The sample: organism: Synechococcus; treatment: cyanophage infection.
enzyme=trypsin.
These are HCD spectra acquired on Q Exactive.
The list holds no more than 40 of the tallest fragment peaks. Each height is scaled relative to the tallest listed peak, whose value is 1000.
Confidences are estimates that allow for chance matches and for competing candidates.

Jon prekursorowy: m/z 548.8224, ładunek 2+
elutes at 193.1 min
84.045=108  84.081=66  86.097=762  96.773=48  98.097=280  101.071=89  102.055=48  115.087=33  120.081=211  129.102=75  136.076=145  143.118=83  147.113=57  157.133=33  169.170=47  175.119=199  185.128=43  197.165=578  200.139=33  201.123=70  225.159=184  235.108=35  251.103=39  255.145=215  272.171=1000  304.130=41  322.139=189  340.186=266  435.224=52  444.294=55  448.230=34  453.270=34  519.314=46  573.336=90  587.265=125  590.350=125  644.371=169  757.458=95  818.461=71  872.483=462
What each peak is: 86.097 (imm(L/I)), 197.165 (a2), 872.483 (y8), 98.097 (a1), 340.186 (b3), 175.119 (y1), 225.159 (b2), 644.371 (y6), 84.045 (imm(E-H2O)), 757.458 (y7), 573.336 (y5), 444.294 (y4), 102.055 (imm(E)), 185.128 (internal LA), 453.270 (b4), 157.133 (internal LA-CO)
Putative IDs:
- [+26.0157]-VVDLAEVVAR (80%)
- something else (20%)
Neutral mass: 1095.630 Da